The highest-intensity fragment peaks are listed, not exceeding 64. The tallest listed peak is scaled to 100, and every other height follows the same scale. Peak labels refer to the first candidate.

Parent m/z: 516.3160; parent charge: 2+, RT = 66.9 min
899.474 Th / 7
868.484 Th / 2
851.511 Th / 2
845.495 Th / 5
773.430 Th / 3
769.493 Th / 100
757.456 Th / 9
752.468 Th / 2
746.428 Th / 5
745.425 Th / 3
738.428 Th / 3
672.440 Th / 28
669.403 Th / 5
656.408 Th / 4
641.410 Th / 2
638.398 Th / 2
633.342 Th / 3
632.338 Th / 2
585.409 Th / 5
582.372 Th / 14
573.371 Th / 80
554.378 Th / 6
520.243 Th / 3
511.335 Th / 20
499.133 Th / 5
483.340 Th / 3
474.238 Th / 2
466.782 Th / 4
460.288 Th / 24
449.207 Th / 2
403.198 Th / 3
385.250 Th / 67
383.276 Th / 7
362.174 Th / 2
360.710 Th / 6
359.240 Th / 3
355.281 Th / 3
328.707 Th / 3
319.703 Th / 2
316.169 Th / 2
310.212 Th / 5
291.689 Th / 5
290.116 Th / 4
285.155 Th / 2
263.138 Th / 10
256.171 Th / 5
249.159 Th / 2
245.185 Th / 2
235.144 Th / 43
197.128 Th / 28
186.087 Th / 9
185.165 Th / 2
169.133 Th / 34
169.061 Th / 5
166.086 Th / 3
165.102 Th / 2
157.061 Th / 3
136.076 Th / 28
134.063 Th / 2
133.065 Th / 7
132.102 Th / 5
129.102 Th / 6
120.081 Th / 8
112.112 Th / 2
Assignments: {"y1": 132.102, "y3": 359.240, "y4": 460.288, "y5": 573.371, "y6": 672.440, "y7": 769.493, "y7++": 385.250, "y8++": 466.782, "b2": 263.138, "y7-NH3": 752.468, "a2": 235.144, "PV-CO internal": 169.133, "PV internal": 197.128, "PVI internal": 310.212, "PVITAR internal": 638.398, "Y immonium": 136.076}
ID: VYPVITARL [secure]
Chemical formula: C49H82N12O12 | Theoretical neutral mass: 1030.6175 Da | Precursor mass error: -0.1 ppm | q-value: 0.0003 | Protein: Zinc finger protein 106 (ZNF106, Q9H2Y7) | Taxon: Homo sapiens | Order not shown by the fragments: A7-R8

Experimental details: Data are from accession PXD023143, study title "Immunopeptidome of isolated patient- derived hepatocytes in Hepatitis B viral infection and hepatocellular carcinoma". The biological material was derived from Homo sapiens. The sample: extract: HLA-I bound peptides (immunoprecipitation). A protease was not used on the sample before the peptides were measured. MS/MS on Orbitrap Fusion Lumos, fragmentation by HCD.